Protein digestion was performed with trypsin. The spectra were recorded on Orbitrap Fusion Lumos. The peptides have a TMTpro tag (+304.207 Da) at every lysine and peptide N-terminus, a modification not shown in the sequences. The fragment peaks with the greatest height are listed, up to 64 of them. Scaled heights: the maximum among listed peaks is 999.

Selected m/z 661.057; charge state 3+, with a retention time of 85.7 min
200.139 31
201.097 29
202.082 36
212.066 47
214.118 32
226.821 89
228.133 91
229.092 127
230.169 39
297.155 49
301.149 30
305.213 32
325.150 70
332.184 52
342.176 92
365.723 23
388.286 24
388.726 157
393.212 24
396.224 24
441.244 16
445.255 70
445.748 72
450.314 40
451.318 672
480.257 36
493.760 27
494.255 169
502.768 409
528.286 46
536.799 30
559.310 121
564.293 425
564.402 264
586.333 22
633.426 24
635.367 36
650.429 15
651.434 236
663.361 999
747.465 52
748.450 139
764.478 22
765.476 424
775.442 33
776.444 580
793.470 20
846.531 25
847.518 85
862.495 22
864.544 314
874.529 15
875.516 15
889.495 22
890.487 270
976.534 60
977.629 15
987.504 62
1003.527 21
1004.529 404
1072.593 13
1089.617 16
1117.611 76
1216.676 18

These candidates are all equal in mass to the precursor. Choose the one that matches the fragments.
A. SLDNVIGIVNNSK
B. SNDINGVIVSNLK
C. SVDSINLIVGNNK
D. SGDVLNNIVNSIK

Best fit: D
b and y ions matched to peaks: 1 for A, 8 for B, 1 for C and 13 for D.

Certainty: 99%
Fragment assignments: 200.139 -> int LN-CO, 201.097 -> int NN-CO, 202.082 -> int NS, 214.118 -> int VN, 228.133 -> int LN, 229.092 -> int NN, 301.149 -> int VNS, 305.213 -> whole tag, 342.176 -> int LNN, 441.244 -> int VLNN, 451.318 -> y1, 564.293 -> b3, 564.402 -> y2, 633.426 -> y3-H2O, 635.367 -> a4, 651.434 -> y3, 663.361 -> b4, 747.465 -> y4-H2O, 748.450 -> y4-NH3, 765.476 -> y4, 776.444 -> b5, 846.531 -> y5-H2O, 847.518 -> y5-NH3, 862.495 -> a6, 864.544 -> y5, 890.487 -> b6, 976.534 -> a7, 977.629 -> y6, 987.504 -> b7-NH3, 1004.529 -> b7, 1089.617 -> a8, 1117.611 -> b8, 1216.676 -> b9